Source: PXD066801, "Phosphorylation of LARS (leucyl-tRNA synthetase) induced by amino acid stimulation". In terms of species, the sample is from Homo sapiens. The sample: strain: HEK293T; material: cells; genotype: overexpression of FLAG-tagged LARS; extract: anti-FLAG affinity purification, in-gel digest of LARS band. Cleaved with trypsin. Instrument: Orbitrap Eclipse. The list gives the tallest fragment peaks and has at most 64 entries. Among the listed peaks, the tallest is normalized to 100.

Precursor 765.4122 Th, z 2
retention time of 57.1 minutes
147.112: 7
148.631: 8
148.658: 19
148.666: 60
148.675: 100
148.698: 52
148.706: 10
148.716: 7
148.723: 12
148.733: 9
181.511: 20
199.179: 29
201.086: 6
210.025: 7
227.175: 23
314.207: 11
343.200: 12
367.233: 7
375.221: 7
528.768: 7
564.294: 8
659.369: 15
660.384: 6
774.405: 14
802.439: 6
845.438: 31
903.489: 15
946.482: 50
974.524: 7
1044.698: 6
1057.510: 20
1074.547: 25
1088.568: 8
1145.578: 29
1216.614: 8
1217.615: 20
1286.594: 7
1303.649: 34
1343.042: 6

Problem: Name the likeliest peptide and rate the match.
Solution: ILSAAQTADGGGLVEK, probability 0.99

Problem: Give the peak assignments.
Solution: 147.11 -> y(1) +K; 375.22 -> y(3) +VE; 659.37 -> y(7); 774.41 -> y(8) +D; 845.44 -> y(9) +A; 946.48 -> y(10) +T; 1074.55 -> y(11) +Q; 1145.58 -> y(12) +A; 1216.61 -> y(13) +A; 1303.65 -> y(14) +S; 227.18 -> b(2) +IL; 314.21 -> b(3) +S; 1057.51 -> y(11)-NH3; 528.77 -> y(11)-H2O^2+; 564.29 -> y(12)-H2O^2+; 367.23 -> b(4)-H2O; 199.18 -> a(2); 343.20 -> int(LSAA)